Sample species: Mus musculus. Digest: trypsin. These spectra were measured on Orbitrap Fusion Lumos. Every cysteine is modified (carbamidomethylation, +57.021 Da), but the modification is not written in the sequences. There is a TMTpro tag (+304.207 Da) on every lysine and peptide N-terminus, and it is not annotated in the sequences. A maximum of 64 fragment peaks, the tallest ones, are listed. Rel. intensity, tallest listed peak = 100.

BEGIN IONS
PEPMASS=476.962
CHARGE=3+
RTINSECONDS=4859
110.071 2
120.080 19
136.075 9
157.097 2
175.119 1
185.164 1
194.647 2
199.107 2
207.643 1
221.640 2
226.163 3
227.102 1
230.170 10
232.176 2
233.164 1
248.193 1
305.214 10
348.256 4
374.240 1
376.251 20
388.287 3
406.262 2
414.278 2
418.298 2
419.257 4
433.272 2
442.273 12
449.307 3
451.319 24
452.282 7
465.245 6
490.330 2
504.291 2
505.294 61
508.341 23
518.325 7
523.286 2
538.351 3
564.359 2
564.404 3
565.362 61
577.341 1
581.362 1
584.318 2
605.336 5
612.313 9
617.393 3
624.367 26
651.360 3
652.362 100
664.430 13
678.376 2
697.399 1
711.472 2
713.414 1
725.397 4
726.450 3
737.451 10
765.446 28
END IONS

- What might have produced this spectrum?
  AEFIVGGK
Chance of being right: 99%

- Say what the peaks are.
  imm. F 120.080, internal VG 157.097, y_1^2 226.163, cleaved tag 305.214, a_1 348.256, b_1 376.251, y_1 451.319, y_2-H2O 490.330, b_2 505.294, y_2 508.341, y_3 565.362, a_3 624.367, b_3 652.362, y_4 664.430, a_4 737.451, b_4 765.446

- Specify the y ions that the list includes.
  y1, y2, y3 and y4.

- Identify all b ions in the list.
  b1, b2, b3 and b4.

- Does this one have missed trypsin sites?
  No.

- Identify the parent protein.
  Casein kinase I isoform alpha (Csnk1a1, Q8BK63), residues 9 to 16.